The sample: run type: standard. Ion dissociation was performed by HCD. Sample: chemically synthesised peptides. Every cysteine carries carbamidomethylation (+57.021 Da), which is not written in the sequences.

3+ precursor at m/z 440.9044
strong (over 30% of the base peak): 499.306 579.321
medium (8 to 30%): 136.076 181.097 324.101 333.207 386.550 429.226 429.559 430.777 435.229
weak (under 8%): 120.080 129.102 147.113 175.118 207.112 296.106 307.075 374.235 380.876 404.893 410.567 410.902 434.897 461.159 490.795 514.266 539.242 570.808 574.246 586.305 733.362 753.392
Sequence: YCHLLVRGFR
Assignment confidence: 99%
Runners-up: nothing close
Modifications: only the fixed ones
Molecular formula: C60H93N19O13S
Precursor error: -0.5 ppm
Explained intensity: 80%
Backbone bonds with an ion: 5 of 9
Precursor neutral mass: 1319.691 Da
Annotated peaks:
- y8++, 499.306
- y9++, 579.321
- Imm-Y, 136.076
- b2+, 324.101
- y8+++, 333.207
- y7++, 430.777
- precursor-NH3+++, 435.229
- y9+++, 386.550
- y6++, 374.235
- a2+, 296.106
- precursor-H2O+++, 434.897
- b3+, 461.159
- y8-NH3++, 490.795
- y9-NH3++, 570.808
- Imm-F, 120.080
- b4+, 574.246
- y1+, 175.118